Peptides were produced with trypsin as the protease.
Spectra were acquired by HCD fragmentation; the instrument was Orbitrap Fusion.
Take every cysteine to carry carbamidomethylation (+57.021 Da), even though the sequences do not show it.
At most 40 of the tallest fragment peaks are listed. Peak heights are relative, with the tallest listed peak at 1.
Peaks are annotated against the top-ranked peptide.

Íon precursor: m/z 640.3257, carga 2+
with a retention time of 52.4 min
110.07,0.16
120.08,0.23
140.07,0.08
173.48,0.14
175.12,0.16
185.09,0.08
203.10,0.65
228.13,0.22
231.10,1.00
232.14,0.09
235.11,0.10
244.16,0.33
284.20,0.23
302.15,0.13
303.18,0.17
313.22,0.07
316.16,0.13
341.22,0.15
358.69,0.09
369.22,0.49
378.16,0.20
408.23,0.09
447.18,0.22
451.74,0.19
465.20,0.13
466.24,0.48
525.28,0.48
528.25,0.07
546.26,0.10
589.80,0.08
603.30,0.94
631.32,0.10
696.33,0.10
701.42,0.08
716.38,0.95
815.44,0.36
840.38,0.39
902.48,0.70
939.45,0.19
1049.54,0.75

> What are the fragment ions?
  110.07 immonium H
  120.08 immonium F
  175.12 y1+
  203.10 a2+
  231.10 b2+
  232.14 y2+
  235.11 internal FS
  302.15 y5++
  303.18 y3+
  358.69 y6++
  378.16 b3+
  408.23 y7++
  447.18 b4-H2O+
  451.74 y8++
  465.20 b4+
  466.24 y4+
  525.28 y9++
  546.26 b5-H2O+
  589.80 y10++
  603.30 y5+
  631.32 prec-H2O++
  716.38 y6+
  815.44 y7+
  902.48 y8+
  1049.54 y9+

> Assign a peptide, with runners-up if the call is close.
TEFSVLHYAGR
Probability correct: 99%

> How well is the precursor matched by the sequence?
Theory gives m/z 640.3251; the error is then +0.9 ppm.

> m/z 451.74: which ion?
The ion y8++ accounts for m/z 451.74: the last 8 residues (SVLHYAGR), charge 2+.

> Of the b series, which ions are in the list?
b2, b3 and b4.

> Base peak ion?
m/z 231.10 is identified as b2+, representing the first 2 residues (TE), charge 1+.